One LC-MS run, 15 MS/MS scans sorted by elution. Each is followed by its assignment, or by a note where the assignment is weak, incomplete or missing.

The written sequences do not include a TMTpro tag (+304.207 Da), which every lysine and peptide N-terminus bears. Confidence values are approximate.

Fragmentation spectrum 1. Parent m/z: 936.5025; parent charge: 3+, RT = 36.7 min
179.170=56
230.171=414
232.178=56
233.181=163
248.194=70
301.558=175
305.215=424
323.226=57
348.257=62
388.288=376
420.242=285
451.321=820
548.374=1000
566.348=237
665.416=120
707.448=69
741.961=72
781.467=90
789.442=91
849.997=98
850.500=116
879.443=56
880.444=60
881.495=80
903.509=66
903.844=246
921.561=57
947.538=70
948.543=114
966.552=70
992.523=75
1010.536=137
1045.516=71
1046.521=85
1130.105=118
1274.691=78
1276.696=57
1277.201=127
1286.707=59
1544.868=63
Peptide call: DKKES[+79.9663]TDESEVDK picked at isotope +1
Confidence: 95%
Next best: none found
Protein: Leucine-rich repeat-containing protein 7 (Lrrc7, Q80TE7)
Order not fixed by the main ion series: K2-E4, S5-D7, S9-E10
Peaks accounted for:
cleaved tag 305.215
b1 420.242
y1 451.321
y2 566.348
y3 665.416
b4^2 707.448
b5-H3PO4^2 741.961
b7-H3PO4^2 849.997
b7-H3PO4^2 isotope 850.500
y5 881.495
precursor-H3PO4^3 903.509
precursor-H3PO4^3 isotope 903.844
y6-H2O 992.523
y6 1010.536

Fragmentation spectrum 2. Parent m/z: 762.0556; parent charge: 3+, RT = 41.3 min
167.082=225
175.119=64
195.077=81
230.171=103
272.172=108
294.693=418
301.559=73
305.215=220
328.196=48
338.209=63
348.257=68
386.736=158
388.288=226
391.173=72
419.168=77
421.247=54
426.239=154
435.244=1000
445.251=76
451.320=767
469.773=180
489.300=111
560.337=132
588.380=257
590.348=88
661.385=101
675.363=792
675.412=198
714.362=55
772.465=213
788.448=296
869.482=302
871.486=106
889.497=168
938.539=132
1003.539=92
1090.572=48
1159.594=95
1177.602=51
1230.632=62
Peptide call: PSADLTNSSAPS[+79.9663]PSHK
Confidence: 99%
Next best: none found
Protein: Serine/threonine-protein kinase MARK2 (Mark2, Q05512)
Order not fixed by the main ion series: P1-S2, A10-S12
Peaks accounted for:
y2^2 294.693
cleaved tag 305.215
y3^2 338.209
y4^2 386.736
y5-H3PO4^2 421.247
y1 451.320
y6-H3PO4^2 469.773
b2 489.300
b3 560.337
y2 588.380
b4 675.363
y3 675.412
y4 772.465
b5 788.448
b6-H2O 871.486
b6 889.497
y6-H3PO4 938.539
b7 1003.539
b8 1090.572
b9-H2O 1159.594
b9 1177.602
b10-H2O 1230.632

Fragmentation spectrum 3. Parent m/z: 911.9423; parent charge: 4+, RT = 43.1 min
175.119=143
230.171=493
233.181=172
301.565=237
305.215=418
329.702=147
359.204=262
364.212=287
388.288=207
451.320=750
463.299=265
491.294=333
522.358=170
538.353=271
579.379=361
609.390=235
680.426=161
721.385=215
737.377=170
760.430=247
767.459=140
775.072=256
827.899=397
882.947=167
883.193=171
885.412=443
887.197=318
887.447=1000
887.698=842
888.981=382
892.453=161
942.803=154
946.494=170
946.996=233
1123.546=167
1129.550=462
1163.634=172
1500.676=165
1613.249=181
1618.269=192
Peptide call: WTEGGGHS[+79.9663]REGVDDQESLRPSNQQASK picked at isotope +1
Confidence: 90%
Next best: none found
Protein: Secretogranin-1 (Chgb, P16014)
Order not fixed by the main ion series: T2-E3, H7-D13, Q15-E16, S17-R19, P20-Q24
Peaks accounted for:
cleaved tag 305.215
y1 451.320
a1 463.299
b1 491.294
y2 538.353
y3 609.390
b3 721.385
y11^2 760.430
b13-H3PO4^2 827.899
b14-H3PO4^2 885.412
precursor-H3PO4^4 887.197
precursor-H3PO4^4 isotope 887.447
precursor-H3PO4^4 2nd isotope 887.698
y13^2 888.981
b6 892.453
y14^2 946.494
y14^2 isotope 946.996
y8 1163.634

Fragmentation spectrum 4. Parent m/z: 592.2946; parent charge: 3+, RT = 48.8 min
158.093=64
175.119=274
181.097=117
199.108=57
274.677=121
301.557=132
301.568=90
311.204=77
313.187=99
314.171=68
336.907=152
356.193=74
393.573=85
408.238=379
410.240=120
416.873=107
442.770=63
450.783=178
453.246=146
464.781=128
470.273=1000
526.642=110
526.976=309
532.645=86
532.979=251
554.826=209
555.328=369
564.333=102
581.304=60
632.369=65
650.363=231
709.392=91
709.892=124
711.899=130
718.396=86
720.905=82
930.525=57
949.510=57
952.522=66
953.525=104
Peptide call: no confident match

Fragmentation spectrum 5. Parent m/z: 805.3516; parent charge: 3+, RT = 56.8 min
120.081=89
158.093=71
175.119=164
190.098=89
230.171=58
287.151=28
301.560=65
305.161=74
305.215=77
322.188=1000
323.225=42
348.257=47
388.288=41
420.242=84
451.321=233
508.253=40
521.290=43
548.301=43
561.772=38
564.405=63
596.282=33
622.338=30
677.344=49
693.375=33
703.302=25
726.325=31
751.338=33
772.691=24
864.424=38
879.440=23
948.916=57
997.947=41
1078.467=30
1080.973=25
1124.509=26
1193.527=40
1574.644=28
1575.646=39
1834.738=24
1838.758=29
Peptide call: DGAESSRDS[+79.9663]MEINEADFR picked at isotope +1
Confidence: 95%
Next best: none found
Protein: Brefeldin A-inhibited guanine nucleotide-exchange protein 3 (Arfgef3, Q3UGY8)
Order not fixed by the main ion series: G2-A3, S5-D8, M10-E11, N13-E14, A15-D16
Peaks accounted for:
F immonium 120.081
y1-NH3 158.093
y1 175.119
y2-NH3 305.161
cleaved tag 305.215
y2 322.188
b1 420.242
y4 508.253
b3 548.301
b8^2 561.772
b9-H3PO4^2 596.282
b4 677.344
b11-H3PO4^2 726.325
y6 751.338
y7 864.424
y9 1124.509
y10-H3PO4 1193.527

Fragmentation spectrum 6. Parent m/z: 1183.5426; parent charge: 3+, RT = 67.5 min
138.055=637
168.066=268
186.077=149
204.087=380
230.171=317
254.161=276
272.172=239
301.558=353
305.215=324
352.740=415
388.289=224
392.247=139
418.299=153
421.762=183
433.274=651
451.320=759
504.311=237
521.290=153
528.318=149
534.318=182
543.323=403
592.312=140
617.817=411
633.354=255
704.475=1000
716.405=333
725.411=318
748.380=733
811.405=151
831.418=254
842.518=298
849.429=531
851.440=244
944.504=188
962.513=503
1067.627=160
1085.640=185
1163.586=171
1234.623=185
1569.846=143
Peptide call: QAEDTISNASSQLSS[+79.9663]PPTS[+79.9663]PQSS[+79.9663]PRK
Confidence: 25%
Next best: QAEDTISNASS[+79.9663]QLSSPPTS[+79.9663]PQSS[+79.9663]PRK (15%); QAEDTISNASSQLS[+79.9663]SPPTS[+79.9663]PQSS[+79.9663]PRK (10%); QAEDTISNASSQLSSPPT[+79.9663]S[+79.9663]PQSS[+79.9663]PRK (5%)
Localization is not certain.
Peaks accounted for (first sequence):
internal-PR 254.161
cleaved tag 305.215
y3^2 352.740
b1 433.274
y1 451.320
b2 504.311
y7-H3PO4^2 543.323
y7^2 592.312
b3 633.354
y3 704.475
b4 748.380
b5-H2O 831.418
b5 849.429
b6-H2O 944.504
b6 962.513
y7-H3PO4 1085.640
b8 1163.586
b9 1234.623

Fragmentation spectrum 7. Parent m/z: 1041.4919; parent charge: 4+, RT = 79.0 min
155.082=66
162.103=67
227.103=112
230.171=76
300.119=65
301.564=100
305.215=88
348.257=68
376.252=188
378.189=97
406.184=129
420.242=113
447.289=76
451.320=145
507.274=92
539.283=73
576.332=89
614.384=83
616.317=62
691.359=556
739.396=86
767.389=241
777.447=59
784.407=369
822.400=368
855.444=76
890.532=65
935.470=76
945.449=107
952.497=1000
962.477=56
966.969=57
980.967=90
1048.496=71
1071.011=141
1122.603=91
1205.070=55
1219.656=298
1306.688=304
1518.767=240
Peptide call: AAEDMPEAEQDLERAPT[+79.9663]PGGGHPDSPGLPAPAGQQQR picked at isotope +1
Confidence: 99%
Next best: none found
Protein: Amyloid-beta A4 precursor protein-binding family A member 1 (Apba1, B2RUJ5)
Order not fixed by the main ion series: P6-E7, A8-R14, P16-T17, P18-H22, P23-D24, G27-L28, P31-A32, G33-R37
Peaks accounted for:
internal-PG 155.082
internal-PE 227.103
internal-PDS 300.119
cleaved tag 305.215
a1 348.257
b1 376.252
internal-PGGGH 406.184
b2 447.289
b3 576.332
y5 616.317
b4 691.359
y7 784.407
b5 822.400
y8 855.444
y9-NH3 935.470
b14^2 945.449
y9 952.497
y20^2 962.477
b15^2 980.967
b7 1048.496
b17-H3PO4^2 1071.011
y11 1122.603
b21-H3PO4^2 1205.070
y12 1219.656
y13 1306.688
y15 1518.767

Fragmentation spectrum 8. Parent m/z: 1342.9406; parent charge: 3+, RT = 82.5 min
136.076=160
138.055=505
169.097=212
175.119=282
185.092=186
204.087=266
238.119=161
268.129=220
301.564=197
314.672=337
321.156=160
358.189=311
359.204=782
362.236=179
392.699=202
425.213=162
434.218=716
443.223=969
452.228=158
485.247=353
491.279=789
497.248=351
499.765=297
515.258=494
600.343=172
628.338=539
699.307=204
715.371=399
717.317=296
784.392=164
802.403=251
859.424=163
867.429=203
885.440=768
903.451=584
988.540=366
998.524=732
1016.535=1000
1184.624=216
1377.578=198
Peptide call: GEHSSTLPASTPSYTSGTSPTSLSSLEEDSDSS[+79.9663]PSR picked at isotope +1
Confidence: 80%
Next best: GEHSSTLPASTPSYTSGTSPTSLSSLEEDSDS[+79.9663]SPSR picked at isotope +1 (10%)
Localization is not certain.
Protein: Protein bassoon (Bsn, O88737)
Peaks accounted for (first sequence):
Y immonium 136.076
internal-PA 169.097
y1 175.119
internal-PS 185.092
b3^2 314.672
b4^2 358.189
y3 359.204
b1 362.236
b5-H2O^2 392.699
b6-H2O^2 443.223
b6^2 452.228
b2 491.279
b7-H2O^2 499.765
y5-H3PO4 515.258
a3 600.343
b3 628.338
b4 715.371
y7-H3PO4 717.317
b5-H2O 784.392
b5 802.403
b6-H2O 885.440
b6 903.451
a7 988.540
b7-H2O 998.524
b7 1016.535
b9 1184.624
y13-H3PO4 1377.578

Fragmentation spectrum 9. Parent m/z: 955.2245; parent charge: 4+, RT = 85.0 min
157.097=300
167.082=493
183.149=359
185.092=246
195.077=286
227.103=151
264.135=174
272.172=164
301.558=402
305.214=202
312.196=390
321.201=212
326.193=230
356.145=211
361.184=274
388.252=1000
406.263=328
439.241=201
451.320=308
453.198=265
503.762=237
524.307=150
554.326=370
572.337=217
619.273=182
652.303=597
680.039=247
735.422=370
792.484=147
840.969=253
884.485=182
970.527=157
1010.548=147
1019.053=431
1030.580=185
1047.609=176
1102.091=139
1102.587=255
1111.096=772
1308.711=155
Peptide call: T[+79.9663]PS[+79.9663]PPEEPSPLPSPTASPNHTLAPASPAPVRPR picked at isotope +1
Confidence: 35%
Next best: TPS[+79.9663]PPEEPS[+79.9663]PLPSPTASPNHTLAPASPAPVRPR picked at isotope +1 (20%); T[+79.9663]PSPPEEPS[+79.9663]PLPSPTASPNHTLAPASPAPVRPR picked at isotope +1 (15%); TPS[+79.9663]PPEEPSPLPS[+79.9663]PTASPNHTLAPASPAPVRPR picked at isotope +1 (10%)
Localization is not certain.
Peaks accounted for (first sequence):
y2 272.172
cleaved tag 305.214
internal-PEE 356.145
internal-PPEE 453.198
y10^2 524.307
b3-H3PO4 652.303
y14^2 735.422
y7 792.484
y16^2 840.969
y17^2 884.485
y19^2 970.527
y20-NH3^2 1010.548
y20^2 1019.053
y10-NH3 1030.580
y10 1047.609
y22-H2O^2 1102.091
y22-NH3^2 1102.587
y22^2 1111.096

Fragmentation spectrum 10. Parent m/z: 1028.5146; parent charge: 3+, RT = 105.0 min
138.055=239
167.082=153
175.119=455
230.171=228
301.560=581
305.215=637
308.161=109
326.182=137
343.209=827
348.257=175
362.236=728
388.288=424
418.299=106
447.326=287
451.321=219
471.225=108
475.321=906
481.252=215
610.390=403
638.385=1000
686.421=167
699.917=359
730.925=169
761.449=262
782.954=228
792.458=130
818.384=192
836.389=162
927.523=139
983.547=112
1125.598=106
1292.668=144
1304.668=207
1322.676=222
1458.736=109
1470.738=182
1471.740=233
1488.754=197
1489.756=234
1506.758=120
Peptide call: GLYPGSSKPS[+79.9663]PIYISSYSS[+79.9663]PAR picked at isotope +1
Confidence: 40%
Next best: GLYPGSSKPS[+79.9663]PIYIS[+79.9663]SYSSPAR picked at isotope +1 (10%); GLYPGSSKPS[+79.9663]PIYISS[+79.9663]YSSPAR picked at isotope +1 (10%); GLYPGSSKPS[+79.9663]PIYISSYS[+79.9663]SPAR picked at isotope +1 (5%)
Localization is not certain.
Peaks accounted for (first sequence):
y1 175.119
cleaved tag 305.215
y3-NH3 326.182
y3 343.209
b1 362.236
a2 447.326
b2 475.321
a3 610.390
b3 638.385
b8^2 699.917
internal-PGSSK 761.449
b10-H3PO4^2 782.954
b5 792.458
y8-H3PO4 836.389
y12-H3PO4 1322.676

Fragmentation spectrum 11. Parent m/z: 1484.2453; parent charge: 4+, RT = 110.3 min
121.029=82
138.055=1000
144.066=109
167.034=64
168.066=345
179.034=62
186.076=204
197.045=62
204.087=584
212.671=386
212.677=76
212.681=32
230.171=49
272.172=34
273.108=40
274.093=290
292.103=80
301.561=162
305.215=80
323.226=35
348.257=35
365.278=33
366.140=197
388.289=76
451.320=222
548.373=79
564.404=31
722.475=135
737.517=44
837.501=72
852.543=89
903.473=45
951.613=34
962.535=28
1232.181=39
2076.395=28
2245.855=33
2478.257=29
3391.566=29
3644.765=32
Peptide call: no reliable match

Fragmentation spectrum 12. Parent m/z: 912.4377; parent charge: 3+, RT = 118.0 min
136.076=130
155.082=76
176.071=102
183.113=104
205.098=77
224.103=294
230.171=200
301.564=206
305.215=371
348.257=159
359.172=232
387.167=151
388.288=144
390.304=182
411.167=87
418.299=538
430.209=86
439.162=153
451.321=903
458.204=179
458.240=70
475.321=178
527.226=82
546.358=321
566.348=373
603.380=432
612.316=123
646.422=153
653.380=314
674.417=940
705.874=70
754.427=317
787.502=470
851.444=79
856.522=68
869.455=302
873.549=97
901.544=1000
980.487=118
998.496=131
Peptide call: LGAGALNPGS[+79.9663]YAS[+79.9663]LEDTSDK picked at isotope +1
Confidence: 55%
Next best: LGAGALNPGS[+79.9663]Y[+79.9663]ASLEDTSDK picked at isotope +1 (20%); LGAGALNPGSY[+79.9663]AS[+79.9663]LEDTSDK picked at isotope +1 (20%)
Localization is not certain.
Protein: CLIP-associating protein 2 (Clasp2, Q8BRT1)
Peaks accounted for (first sequence):
Y immonium 136.076
internal-PG 155.082
cleaved tag 305.215
a1 390.304
b1 418.299
y1 451.321
b2 475.321
b3 546.358
y2 566.348
b4 603.380
a5 646.422
y3 653.380
b5 674.417
y4 754.427
b6 787.502
y5-H2O 851.444
y5 869.455
a7 873.549
b7 901.544
y6-H2O 980.487
y6 998.496

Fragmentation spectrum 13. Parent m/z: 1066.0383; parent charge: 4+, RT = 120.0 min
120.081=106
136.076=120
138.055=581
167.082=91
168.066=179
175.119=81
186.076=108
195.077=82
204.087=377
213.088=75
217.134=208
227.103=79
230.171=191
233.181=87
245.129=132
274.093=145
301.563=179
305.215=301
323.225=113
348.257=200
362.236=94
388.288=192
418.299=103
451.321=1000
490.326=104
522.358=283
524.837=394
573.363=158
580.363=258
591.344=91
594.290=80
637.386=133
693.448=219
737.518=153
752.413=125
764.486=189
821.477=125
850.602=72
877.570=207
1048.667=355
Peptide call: KLES[+79.9663]PPPSTNPFLEDETT[+79.9663]PEM[+15.9949]EELALEK picked at isotope +1
Confidence: 65%
Next best: KLES[+79.9663]PPPSTNPFLEDET[+79.9663]TPEM[+15.9949]EELALEK picked at isotope +1 (20%)
Localization is not certain.
Protein: Vacuolar protein sorting-associated protein 53 homolog (Vps53, Q8CCB4)
Peaks accounted for (first sequence):
F immonium 120.081
internal-PF-CO 217.134
internal-PE 227.103
internal-PF 245.129
cleaved tag 305.215
y1 451.321
b3^2 490.326
b4-H3PO4^2 524.837
b5-H3PO4^2 573.363
y2 580.363
internal-PPPSTN 594.290
y3 693.448
b1 737.518
y4 764.486
b10-H3PO4^2 821.477
b2 850.602
y5 877.570
b4-H3PO4 1048.667

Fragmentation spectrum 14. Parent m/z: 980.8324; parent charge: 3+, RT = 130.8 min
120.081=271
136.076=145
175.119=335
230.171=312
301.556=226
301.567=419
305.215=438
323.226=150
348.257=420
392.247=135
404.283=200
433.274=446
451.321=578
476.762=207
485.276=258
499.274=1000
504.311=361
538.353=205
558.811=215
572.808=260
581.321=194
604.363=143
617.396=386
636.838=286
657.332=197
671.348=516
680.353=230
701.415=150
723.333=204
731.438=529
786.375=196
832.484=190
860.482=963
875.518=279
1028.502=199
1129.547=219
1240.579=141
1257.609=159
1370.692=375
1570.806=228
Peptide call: QALNEHFQSILQTLEEQVS[+79.9663]GER
Confidence: 90%
Next best: none found
Protein: Amyloid beta precursor like protein 1 (Aplp1, Q03157)
Order not fixed by the main ion series: I10-E21
Peaks accounted for:
F immonium 120.081
y1 175.119
cleaved tag 305.215
b1 433.274
b6^2 499.274
b2 504.311
b7^2 572.808
b3 617.396
b8^2 636.838
y6-H3PO4 657.332
b9-H2O^2 671.348
b9^2 680.353
b4 731.438
y7-H3PO4 786.375
a5 832.484
b5 860.482
y9-H3PO4 1028.502
y10-H3PO4 1129.547
y11-H3PO4 1257.609
y12-H3PO4 1370.692
y14-H3PO4 1570.806

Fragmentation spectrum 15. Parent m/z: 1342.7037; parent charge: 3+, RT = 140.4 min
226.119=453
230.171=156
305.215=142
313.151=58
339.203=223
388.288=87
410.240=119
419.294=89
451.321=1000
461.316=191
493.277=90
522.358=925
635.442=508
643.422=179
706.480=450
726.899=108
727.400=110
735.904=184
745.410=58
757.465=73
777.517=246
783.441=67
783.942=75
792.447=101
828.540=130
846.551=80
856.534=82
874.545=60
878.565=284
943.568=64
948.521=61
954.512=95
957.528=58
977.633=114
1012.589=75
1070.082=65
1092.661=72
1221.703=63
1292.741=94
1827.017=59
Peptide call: RLS[+79.9663]NVSSSGSINLLES[+79.9663]PQLATLAEDVTAALAK picked at isotope +2
Confidence: 40%
Next best: RLS[+79.9663]NVSSSGSINLLESPQLAT[+79.9663]LAEDVTAALAK picked at isotope +2 (10%); RLSNVS[+79.9663]SSGSINLLES[+79.9663]PQLATLAEDVTAALAK picked at isotope +2 (5%)
Localization is not certain.
Peaks accounted for (first sequence):
internal-PQ 226.119
cleaved tag 305.215
internal-PQL 339.203
internal-PQLA 410.240
y1 451.321
b1 461.316
y2 522.358
y3 635.442
b3-H3PO4 643.422
y4 706.480
b4-H3PO4 757.465
y5 777.517
b5-H3PO4 856.534
y6 878.565
b6-H3PO4 943.568
b5 954.512
y7 977.633
y8 1092.661
y9 1221.703
y10 1292.741

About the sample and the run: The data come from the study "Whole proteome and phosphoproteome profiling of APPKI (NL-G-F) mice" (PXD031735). Origin (species): Mus musculus. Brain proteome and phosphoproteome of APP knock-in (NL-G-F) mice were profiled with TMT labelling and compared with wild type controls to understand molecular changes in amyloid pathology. Experimental condition: material: brain. The proteins had been digested by trypsin. The fragmentation method was HCD, and the measurements were made on Q Exactive HF.